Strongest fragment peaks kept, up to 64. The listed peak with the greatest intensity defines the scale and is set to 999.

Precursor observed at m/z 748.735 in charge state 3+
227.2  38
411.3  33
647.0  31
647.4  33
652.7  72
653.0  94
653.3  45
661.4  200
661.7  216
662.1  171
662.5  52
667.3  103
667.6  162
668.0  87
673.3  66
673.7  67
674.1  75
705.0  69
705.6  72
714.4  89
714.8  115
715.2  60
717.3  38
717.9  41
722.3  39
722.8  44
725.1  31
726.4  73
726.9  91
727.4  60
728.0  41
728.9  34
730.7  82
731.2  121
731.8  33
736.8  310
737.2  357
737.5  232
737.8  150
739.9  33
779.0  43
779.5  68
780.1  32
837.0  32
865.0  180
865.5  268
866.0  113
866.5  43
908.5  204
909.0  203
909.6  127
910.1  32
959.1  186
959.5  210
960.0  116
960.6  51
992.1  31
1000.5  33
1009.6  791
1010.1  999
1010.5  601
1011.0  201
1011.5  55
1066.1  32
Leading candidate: LLTTSGDGALEYLAINTQHVK (confidence 90%)
Elemental formula: C99H162N26O33
Calculated mass: 2243.1798 Da
Intensity explained: 21%
Cleavages seen: 9 of 20
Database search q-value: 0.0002
Source protein: Extracellular solute-binding protein, family 5 (Blon_0834, B7GQ56)
Taxon: Bifidobacterium longum
Order not fixed by the main ion series: G6-D7, G8-A9, L10-L13, A14-I15, N16-K21
Marked peaks:
1009.6	y_19^2
908.5	y_17^2
959.1	y_18^2
865.0	y_16^2
714.8	y_12^2
668.0	b_13^2
726.4	y_6
779.0	y_14^2
227.2	b_2
1066.1	y_20^2

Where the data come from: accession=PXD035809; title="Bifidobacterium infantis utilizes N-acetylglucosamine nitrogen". Species in the dataset: Bifidobacterium longum subsp. infantis and Bifidobacterium longum subsp. infantis ATCC 15697 = JCM 1222 = DSM 20088. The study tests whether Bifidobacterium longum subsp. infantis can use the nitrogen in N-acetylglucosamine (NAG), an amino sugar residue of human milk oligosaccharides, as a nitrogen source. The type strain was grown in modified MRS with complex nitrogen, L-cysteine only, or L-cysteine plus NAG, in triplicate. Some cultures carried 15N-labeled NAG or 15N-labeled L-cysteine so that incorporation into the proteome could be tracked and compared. Sample conditions: strain: ATCC 15697 (UMA 272); material: cells; medium: modified MRS with L-cysteine 0.03% only; time: mid-exponential phase. Proteins were subjected to digestion with trypsin. Acquired on Orbitrap Fusion. Fragment masses are of low resolution, good to about 0.5 m/z.